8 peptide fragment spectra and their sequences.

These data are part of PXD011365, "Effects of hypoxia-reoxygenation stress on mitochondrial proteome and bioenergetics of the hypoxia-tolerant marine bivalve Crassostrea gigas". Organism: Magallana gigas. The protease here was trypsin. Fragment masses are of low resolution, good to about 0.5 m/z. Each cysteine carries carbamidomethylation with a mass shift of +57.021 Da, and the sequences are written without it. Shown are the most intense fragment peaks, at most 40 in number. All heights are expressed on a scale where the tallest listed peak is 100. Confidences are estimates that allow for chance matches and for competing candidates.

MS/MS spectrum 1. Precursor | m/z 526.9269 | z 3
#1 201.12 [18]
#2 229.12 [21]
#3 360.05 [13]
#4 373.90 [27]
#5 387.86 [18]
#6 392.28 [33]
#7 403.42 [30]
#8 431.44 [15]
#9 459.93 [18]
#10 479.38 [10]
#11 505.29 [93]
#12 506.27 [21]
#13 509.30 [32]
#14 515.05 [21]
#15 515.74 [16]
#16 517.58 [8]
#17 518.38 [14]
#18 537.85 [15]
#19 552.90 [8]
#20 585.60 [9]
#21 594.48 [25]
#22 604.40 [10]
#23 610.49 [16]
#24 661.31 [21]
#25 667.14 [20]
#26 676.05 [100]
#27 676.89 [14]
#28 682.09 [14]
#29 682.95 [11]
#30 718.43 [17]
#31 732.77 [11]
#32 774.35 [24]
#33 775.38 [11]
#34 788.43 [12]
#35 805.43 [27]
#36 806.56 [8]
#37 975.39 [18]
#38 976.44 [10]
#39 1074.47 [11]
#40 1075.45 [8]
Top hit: DLMDWISNVLMNK
Estimated confidence: confident, 99%
Runners-up: none
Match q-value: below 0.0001
Peak labels:
#1 201.12 [18] a2
#2 229.12 [21] b2
#3 360.05 [13] y6(2+) or b3
#4 373.90 [27] n/a
#5 387.86 [18] b6(2+)
#6 392.28 [33] y3
#7 403.42 [30] y7(2+)
#8 431.44 [15] b7(2+)
#9 459.93 [18] y8(2+)
#10 479.38 [10] b8-H2O(2+)
#11 505.29 [93] y4
#12 506.27 [21] y4+i
#13 509.30 [32] n/a
#14 515.05 [21] n/a
#15 515.74 [16] n/a
#16 517.58 [8] n/a
#17 518.38 [14] n/a
#18 537.85 [15] b9(2+)
#19 552.90 [8] y9(2+)
#20 585.60 [9] n/a
#21 594.48 [25] b10(2+)
#22 604.40 [10] y5
#23 610.49 [16] y10(2+)
#24 661.31 [21] b5
#25 667.14 [20] n/a
#26 676.05 [100] y11(2+)
#27 676.89 [14] n/a
#28 682.09 [14] n/a
#29 682.95 [11] n/a
#30 718.43 [17] y6
#31 732.77 [11] y12(2+)
#32 774.35 [24] b6
#33 775.38 [11] b6+i
#34 788.43 [12] y7-NH3
#35 805.43 [27] y7
#36 806.56 [8] y7+i
#37 975.39 [18] b8
#38 976.44 [10] b8+i
#39 1074.47 [11] b9
#40 1075.45 [8] b9+i

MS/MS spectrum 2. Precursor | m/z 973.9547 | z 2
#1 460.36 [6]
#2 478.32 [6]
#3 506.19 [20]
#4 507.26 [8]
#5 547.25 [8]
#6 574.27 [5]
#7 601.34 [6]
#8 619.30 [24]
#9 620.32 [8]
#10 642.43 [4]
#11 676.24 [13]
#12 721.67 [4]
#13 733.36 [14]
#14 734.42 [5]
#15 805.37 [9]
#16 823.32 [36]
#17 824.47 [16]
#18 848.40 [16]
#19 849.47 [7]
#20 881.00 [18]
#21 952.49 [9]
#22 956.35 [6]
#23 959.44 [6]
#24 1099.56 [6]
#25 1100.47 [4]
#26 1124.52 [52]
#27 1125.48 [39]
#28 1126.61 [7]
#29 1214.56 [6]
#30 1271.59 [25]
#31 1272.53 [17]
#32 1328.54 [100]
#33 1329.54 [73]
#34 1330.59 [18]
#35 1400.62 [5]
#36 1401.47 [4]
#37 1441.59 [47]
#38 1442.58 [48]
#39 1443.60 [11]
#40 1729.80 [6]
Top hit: ADYGVIGFFEDGESELAK
Estimated confidence: confident, 99%
Runners-up: none
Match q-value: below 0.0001 | Protein match: Protein disulfide-isomerase (CGI_10011652, K1Q7T5)
Peak labels:
#1 460.36 [6] y4
#2 478.32 [6] a5
#3 506.19 [20] b5
#4 507.26 [8] b5+i
#5 547.25 [8] y5
#6 574.27 [5] n/a
#7 601.34 [6] b6-H2O
#8 619.30 [24] b6
#9 620.32 [8] b6+i
#10 642.43 [4] n/a
#11 676.24 [13] y6 or b7
#12 721.67 [4] n/a
#13 733.36 [14] y7
#14 734.42 [5] y7+i
#15 805.37 [9] b8-H2O
#16 823.32 [36] b8
#17 824.47 [16] b8+i
#18 848.40 [16] y8
#19 849.47 [7] y8+i
#20 881.00 [18] y16(2+)
#21 952.49 [9] b9-H2O
#22 956.35 [6] n/a
#23 959.44 [6] y9-H2O
#24 1099.56 [6] b10
#25 1100.47 [4] b10+i
#26 1124.52 [52] y10
#27 1125.48 [39] y10+i
#28 1126.61 [7] n/a
#29 1214.56 [6] b11
#30 1271.59 [25] y11
#31 1272.53 [17] y11+i
#32 1328.54 [100] y12
#33 1329.54 [73] y12+i
#34 1330.59 [18] n/a
#35 1400.62 [5] b13
#36 1401.47 [4] b13+i
#37 1441.59 [47] y13
#38 1442.58 [48] y13+i
#39 1443.60 [11] n/a
#40 1729.80 [6] b16

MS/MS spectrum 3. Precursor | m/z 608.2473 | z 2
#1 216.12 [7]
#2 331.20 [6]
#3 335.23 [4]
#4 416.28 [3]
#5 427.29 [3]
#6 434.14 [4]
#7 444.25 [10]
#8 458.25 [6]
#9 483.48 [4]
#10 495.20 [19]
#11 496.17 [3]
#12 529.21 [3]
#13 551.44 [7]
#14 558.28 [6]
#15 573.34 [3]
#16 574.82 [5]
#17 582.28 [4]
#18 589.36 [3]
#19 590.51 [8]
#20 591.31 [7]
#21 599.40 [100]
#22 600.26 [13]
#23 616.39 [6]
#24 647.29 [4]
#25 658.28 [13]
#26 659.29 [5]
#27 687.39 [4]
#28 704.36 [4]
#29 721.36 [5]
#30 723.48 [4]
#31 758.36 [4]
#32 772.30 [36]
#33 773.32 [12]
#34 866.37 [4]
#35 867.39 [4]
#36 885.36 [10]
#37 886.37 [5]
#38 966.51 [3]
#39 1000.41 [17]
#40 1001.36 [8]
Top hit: NTDINYCCR
Estimated confidence: confident, 99%
Runners-up: none
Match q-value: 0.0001
Peak labels:
#1 216.12 [7] b2
#2 331.20 [6] b3
#3 335.23 [4] y2
#4 416.28 [3] a4
#5 427.29 [3] b4-NH3
#6 434.14 [4] n/a
#7 444.25 [10] b4
#8 458.25 [6] n/a
#9 483.48 [4] n/a
#10 495.20 [19] y3
#11 496.17 [3] y3+i
#12 529.21 [3] n/a
#13 551.44 [7] y8(2+)
#14 558.28 [6] b5
#15 573.34 [3] n/a
#16 574.82 [5] n/a
#17 582.28 [4] n/a
#18 589.36 [3] n/a
#19 590.51 [8] n/a
#20 591.31 [7] n/a
#21 599.40 [100] precursor-H2O(2+)
#22 600.26 [13] n/a
#23 616.39 [6] n/a
#24 647.29 [4] n/a
#25 658.28 [13] y4
#26 659.29 [5] y4+i
#27 687.39 [4] n/a
#28 704.36 [4] b6-NH3
#29 721.36 [5] b6
#30 723.48 [4] n/a
#31 758.36 [4] n/a
#32 772.30 [36] y5
#33 773.32 [12] y5+i
#34 866.37 [4] n/a
#35 867.39 [4] y6-H2O
#36 885.36 [10] y6
#37 886.37 [5] y6+i
#38 966.51 [3] n/a
#39 1000.41 [17] y7
#40 1001.36 [8] y7+i

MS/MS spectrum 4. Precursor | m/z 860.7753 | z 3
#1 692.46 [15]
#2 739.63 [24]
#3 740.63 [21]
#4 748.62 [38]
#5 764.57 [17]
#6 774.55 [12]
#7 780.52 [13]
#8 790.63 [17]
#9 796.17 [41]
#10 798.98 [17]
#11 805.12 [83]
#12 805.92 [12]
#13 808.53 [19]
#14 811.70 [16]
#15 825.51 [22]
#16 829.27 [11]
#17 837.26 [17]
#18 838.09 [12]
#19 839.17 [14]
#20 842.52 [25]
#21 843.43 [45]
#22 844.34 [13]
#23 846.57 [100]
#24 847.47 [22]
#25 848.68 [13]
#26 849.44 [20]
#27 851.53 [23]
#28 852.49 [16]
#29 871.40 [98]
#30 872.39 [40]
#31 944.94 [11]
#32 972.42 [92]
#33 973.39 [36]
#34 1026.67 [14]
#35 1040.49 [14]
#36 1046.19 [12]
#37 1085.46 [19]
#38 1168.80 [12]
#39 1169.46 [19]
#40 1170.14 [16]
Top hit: KIPDESNTPSAIELITPNTSNNPK
Estimated confidence: fairly confident, 90%
Runners-up: none
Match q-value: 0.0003
Peak labels:
#1 692.46 [15] n/a
#2 739.63 [24] n/a
#3 740.63 [21] n/a
#4 748.62 [38] b14(2+)
#5 764.57 [17] n/a
#6 774.55 [12] n/a
#7 780.52 [13] n/a
#8 790.63 [17] n/a
#9 796.17 [41] n/a
#10 798.98 [17] n/a
#11 805.12 [83] b15(2+)
#12 805.92 [12] n/a
#13 808.53 [19] n/a
#14 811.70 [16] n/a
#15 825.51 [22] n/a
#16 829.27 [11] n/a
#17 837.26 [17] n/a
#18 838.09 [12] n/a
#19 839.17 [14] n/a
#20 842.52 [25] n/a
#21 843.43 [45] n/a
#22 844.34 [13] n/a
#23 846.57 [100] b16-H2O(2+)
#24 847.47 [22] n/a
#25 848.68 [13] n/a
#26 849.44 [20] n/a
#27 851.53 [23] n/a
#28 852.49 [16] n/a
#29 871.40 [98] y8
#30 872.39 [40] y8+i
#31 944.94 [11] n/a
#32 972.42 [92] y9
#33 973.39 [36] y9+i
#34 1026.67 [14] n/a
#35 1040.49 [14] n/a
#36 1046.19 [12] n/a
#37 1085.46 [19] y10
#38 1168.80 [12] n/a
#39 1169.46 [19] n/a
#40 1170.14 [16] y22(2+)

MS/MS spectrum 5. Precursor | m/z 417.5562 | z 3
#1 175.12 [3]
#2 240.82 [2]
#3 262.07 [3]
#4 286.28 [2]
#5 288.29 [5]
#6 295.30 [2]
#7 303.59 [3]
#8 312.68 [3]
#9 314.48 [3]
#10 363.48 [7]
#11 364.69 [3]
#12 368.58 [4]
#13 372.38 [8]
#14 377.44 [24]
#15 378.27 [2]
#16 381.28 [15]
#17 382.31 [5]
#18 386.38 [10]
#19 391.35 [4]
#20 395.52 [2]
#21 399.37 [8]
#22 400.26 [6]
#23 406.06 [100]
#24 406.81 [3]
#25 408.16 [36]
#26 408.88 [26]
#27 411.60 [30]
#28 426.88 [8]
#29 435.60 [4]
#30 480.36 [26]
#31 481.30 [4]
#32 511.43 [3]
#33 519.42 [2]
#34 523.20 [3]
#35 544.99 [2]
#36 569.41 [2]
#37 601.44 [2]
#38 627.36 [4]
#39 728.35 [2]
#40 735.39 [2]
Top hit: SGHLQTFVYAK
Estimated confidence: confident, 99%
Runners-up: none
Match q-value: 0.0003
Peak labels:
#1 175.12 [3] n/a
#2 240.82 [2] n/a
#3 262.07 [3] n/a
#4 286.28 [2] n/a
#5 288.29 [5] n/a
#6 295.30 [2] n/a
#7 303.59 [3] n/a
#8 312.68 [3] b6(2+)
#9 314.48 [3] n/a
#10 363.48 [7] n/a
#11 364.69 [3] n/a
#12 368.58 [4] n/a
#13 372.38 [8] n/a
#14 377.44 [24] b7-H2O(2+)
#15 378.27 [2] n/a
#16 381.28 [15] y3
#17 382.31 [5] y3+i
#18 386.38 [10] b7(2+)
#19 391.35 [4] n/a
#20 395.52 [2] n/a
#21 399.37 [8] n/a
#22 400.26 [6] n/a
#23 406.06 [100] n/a
#24 406.81 [3] n/a
#25 408.16 [36] n/a
#26 408.88 [26] n/a
#27 411.60 [30] precursor-H2O(3+)
#28 426.88 [8] n/a
#29 435.60 [4] n/a
#30 480.36 [26] y4
#31 481.30 [4] y4+i
#32 511.43 [3] n/a
#33 519.42 [2] n/a
#34 523.20 [3] b5
#35 544.99 [2] n/a
#36 569.41 [2] n/a
#37 601.44 [2] n/a
#38 627.36 [4] y5
#39 728.35 [2] y6
#40 735.39 [2] n/a

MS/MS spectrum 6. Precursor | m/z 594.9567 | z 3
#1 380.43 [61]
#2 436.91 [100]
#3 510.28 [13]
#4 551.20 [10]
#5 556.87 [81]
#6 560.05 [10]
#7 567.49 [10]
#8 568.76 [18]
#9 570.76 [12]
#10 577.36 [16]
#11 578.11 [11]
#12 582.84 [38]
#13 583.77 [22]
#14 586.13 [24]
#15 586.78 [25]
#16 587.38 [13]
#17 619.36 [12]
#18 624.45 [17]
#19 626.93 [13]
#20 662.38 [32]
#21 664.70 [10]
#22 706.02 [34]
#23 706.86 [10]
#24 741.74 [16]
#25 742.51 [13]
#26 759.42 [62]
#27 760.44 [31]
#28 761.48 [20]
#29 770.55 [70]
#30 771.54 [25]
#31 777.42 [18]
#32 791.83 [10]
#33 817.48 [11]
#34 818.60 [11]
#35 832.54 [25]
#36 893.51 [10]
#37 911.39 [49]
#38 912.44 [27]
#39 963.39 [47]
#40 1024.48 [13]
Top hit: DKEYLFDIPDDREK
Estimated confidence: confident, 99%
Runners-up: none
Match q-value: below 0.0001 | Protein match: Anoctamin (A0A8W8JE65)
Peak labels:
#1 380.43 [61] y6(2+)
#2 436.91 [100] y7(2+)
#3 510.28 [13] n/a
#4 551.20 [10] n/a
#5 556.87 [81] y13(3+)
#6 560.05 [10] n/a
#7 567.49 [10] n/a
#8 568.76 [18] n/a
#9 570.76 [12] n/a
#10 577.36 [16] n/a
#11 578.11 [11] n/a
#12 582.84 [38] n/a
#13 583.77 [22] n/a
#14 586.13 [24] n/a
#15 586.78 [25] n/a
#16 587.38 [13] n/a
#17 619.36 [12] n/a
#18 624.45 [17] y10(2+)
#19 626.93 [13] n/a
#20 662.38 [32] y5
#21 664.70 [10] n/a
#22 706.02 [34] y11(2+)
#23 706.86 [10] n/a
#24 741.74 [16] n/a
#25 742.51 [13] n/a
#26 759.42 [62] y6
#27 760.44 [31] y6+i
#28 761.48 [20] n/a
#29 770.55 [70] y12(2+)
#30 771.54 [25] n/a
#31 777.42 [18] n/a
#32 791.83 [10] n/a
#33 817.48 [11] n/a
#34 818.60 [11] n/a
#35 832.54 [25] n/a
#36 893.51 [10] n/a
#37 911.39 [49] b7
#38 912.44 [27] b7+i
#39 963.39 [47] n/a
#40 1024.48 [13] b8

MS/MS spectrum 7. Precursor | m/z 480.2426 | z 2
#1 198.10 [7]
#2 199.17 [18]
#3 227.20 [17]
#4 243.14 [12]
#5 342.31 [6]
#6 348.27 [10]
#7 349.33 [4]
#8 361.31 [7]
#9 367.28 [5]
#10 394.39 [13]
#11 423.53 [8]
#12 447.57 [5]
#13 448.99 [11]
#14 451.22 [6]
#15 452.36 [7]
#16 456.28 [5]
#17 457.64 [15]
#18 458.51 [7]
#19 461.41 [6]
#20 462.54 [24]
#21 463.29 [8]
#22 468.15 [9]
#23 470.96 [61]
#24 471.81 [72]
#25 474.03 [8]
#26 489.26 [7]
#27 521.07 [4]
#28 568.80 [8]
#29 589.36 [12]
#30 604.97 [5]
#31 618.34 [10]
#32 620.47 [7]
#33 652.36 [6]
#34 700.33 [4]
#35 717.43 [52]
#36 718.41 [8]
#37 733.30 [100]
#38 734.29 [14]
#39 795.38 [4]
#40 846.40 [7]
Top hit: ILDEENAR
Estimated confidence: fairly confident, 95%
Runners-up: none
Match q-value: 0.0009
Peak labels:
#1 198.10 [7] n/a
#2 199.17 [18] a2
#3 227.20 [17] b2
#4 243.14 [12] n/a
#5 342.31 [6] n/a
#6 348.27 [10] n/a
#7 349.33 [4] n/a
#8 361.31 [7] n/a
#9 367.28 [5] y6(2+)
#10 394.39 [13] n/a
#11 423.53 [8] n/a
#12 447.57 [5] n/a
#13 448.99 [11] n/a
#14 451.22 [6] n/a
#15 452.36 [7] n/a
#16 456.28 [5] n/a
#17 457.64 [15] n/a
#18 458.51 [7] n/a
#19 461.41 [6] n/a
#20 462.54 [24] n/a
#21 463.29 [8] n/a
#22 468.15 [9] n/a
#23 470.96 [61] precursor-H2O(2+)
#24 471.81 [72] n/a
#25 474.03 [8] n/a
#26 489.26 [7] y4
#27 521.07 [4] n/a
#28 568.80 [8] n/a
#29 589.36 [12] n/a
#30 604.97 [5] n/a
#31 618.34 [10] y5
#32 620.47 [7] n/a
#33 652.36 [6] n/a
#34 700.33 [4] n/a
#35 717.43 [52] n/a
#36 718.41 [8] n/a
#37 733.30 [100] y6
#38 734.29 [14] y6+i
#39 795.38 [4] n/a
#40 846.40 [7] y7

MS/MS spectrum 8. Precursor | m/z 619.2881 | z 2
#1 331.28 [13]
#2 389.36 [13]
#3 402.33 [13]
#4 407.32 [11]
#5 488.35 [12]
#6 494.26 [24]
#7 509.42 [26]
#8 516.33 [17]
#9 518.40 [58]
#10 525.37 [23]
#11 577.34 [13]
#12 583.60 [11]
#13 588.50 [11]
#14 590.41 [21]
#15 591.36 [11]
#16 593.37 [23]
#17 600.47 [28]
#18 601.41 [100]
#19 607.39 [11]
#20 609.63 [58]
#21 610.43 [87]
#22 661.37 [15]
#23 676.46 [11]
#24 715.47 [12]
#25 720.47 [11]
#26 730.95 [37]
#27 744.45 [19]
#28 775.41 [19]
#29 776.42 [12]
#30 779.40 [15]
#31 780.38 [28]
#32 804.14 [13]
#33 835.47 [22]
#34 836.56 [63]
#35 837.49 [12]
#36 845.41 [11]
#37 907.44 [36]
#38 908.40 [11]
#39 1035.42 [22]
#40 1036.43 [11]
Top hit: AMQAGWVTMDK
Estimated confidence: confident, 99%
Runners-up: none
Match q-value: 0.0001 | Protein match: phenylalanine--tRNA ligase (CGI_10005385, K1PWP4)
Peak labels:
#1 331.28 [13] b3
#2 389.36 [13] n/a
#3 402.33 [13] b4
#4 407.32 [11] n/a
#5 488.35 [12] n/a
#6 494.26 [24] y4
#7 509.42 [26] n/a
#8 516.33 [17] n/a
#9 518.40 [58] y9(2+)
#10 525.37 [23] n/a
#11 577.34 [13] n/a
#12 583.60 [11] n/a
#13 588.50 [11] n/a
#14 590.41 [21] n/a
#15 591.36 [11] n/a
#16 593.37 [23] y5
#17 600.47 [28] n/a
#18 601.41 [100] n/a
#19 607.39 [11] n/a
#20 609.63 [58] n/a
#21 610.43 [87] precursor-H2O(2+)
#22 661.37 [15] n/a
#23 676.46 [11] n/a
#24 715.47 [12] n/a
#25 720.47 [11] n/a
#26 730.95 [37] n/a
#27 744.45 [19] b7
#28 775.41 [19] n/a
#29 776.42 [12] n/a
#30 779.40 [15] y6
#31 780.38 [28] n/a
#32 804.14 [13] n/a
#33 835.47 [22] n/a
#34 836.56 [63] y7
#35 837.49 [12] y7+i
#36 845.41 [11] b8
#37 907.44 [36] y8
#38 908.40 [11] y8+i
#39 1035.42 [22] y9
#40 1036.43 [11] y9+i